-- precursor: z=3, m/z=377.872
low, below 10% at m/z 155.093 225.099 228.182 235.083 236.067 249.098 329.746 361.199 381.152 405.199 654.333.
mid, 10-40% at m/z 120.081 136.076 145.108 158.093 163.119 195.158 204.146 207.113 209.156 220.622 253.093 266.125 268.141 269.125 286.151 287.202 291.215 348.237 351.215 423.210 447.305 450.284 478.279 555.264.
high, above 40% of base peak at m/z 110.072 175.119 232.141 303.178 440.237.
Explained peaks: y1 +R = 175.119, y2 +Q = 303.178, y3 +H = 440.237, y3++ = 220.622, y4 +D = 555.264, y5 +V = 654.333, b1 +[iTRAQ4plex]-S = 232.141, b3 +FV = 478.279, y1-NH3 = 158.093, y2-NH3 = 286.151, y3-NH3 = 423.210, b2-H2O = 361.199, a1 = 204.146, a2 = 351.215, a3 = 450.284, int(DH-CO) = 225.099, int(DH) = 253.093, int(HQ) = 266.125, int(DHQ) = 381.152, H immonium = 110.072, F immonium = 120.081, intact tag = 145.108
Sequence: [iTRAQ4plex]-SFVVDHQR, probability 99%
Calculated monoisotopic mass: 1130.5954 Da
Explained intensity: 72%
Bond coverage: 6 of 7
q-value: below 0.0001
Protein: Serine palmitoyltransferase 1 (Sptlc1, O35704)
Measured neutral mass: 1130.594 Da
Order not fixed by the main ion series: F2-V3

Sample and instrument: Species: Mus musculus. Sample conditions: material: sperm; itraq mix: Cmtm4 knockout and wild type. The digestion used trypsin. MS/MS acquired on Q Exactive.